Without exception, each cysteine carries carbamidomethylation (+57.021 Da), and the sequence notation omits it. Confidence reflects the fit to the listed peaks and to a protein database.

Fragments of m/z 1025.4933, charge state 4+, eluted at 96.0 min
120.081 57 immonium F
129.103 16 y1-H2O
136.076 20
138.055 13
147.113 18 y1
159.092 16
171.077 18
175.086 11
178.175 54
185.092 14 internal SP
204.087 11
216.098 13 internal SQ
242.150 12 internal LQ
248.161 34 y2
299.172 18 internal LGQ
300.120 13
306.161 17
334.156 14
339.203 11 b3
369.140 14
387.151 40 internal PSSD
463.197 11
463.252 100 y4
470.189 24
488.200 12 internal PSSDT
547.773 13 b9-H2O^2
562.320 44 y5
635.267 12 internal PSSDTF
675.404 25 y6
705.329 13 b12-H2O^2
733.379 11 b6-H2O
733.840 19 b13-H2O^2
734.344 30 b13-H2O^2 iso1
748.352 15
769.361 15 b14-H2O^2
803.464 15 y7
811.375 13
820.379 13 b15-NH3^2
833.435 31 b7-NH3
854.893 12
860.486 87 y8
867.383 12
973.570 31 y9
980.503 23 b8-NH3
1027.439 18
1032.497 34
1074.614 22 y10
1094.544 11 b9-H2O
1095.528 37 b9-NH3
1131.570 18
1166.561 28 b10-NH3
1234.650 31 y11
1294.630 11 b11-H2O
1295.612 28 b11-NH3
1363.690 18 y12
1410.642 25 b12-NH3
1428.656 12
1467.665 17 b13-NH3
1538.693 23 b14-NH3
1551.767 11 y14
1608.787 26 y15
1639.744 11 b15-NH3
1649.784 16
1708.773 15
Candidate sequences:
1. QPLQFHVFDAEDGATSPSSDTFLGSTECTLGQIVSQTK - 90%
PTMs: only the fixed ones
Error: +6.7 ppm
Bonds covered: 14 of 37
Protein match: Copine-6 (Cpne6, Q9Z140)
Location: 85-122
Organism: Mus musculus
Measured neutral mass: 4097.944 Da
Stretches of unproven order: Q1-L3, Q4-L23, S25-T26, S35-Q36

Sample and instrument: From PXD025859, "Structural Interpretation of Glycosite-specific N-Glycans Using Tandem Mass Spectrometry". Sample details: organism: Mus musculus; material: brain; treatment: hexosaminidase. The protein sample was treated with trypsin for digestion. Acquisition: HCD on Orbitrap Fusion Lumos.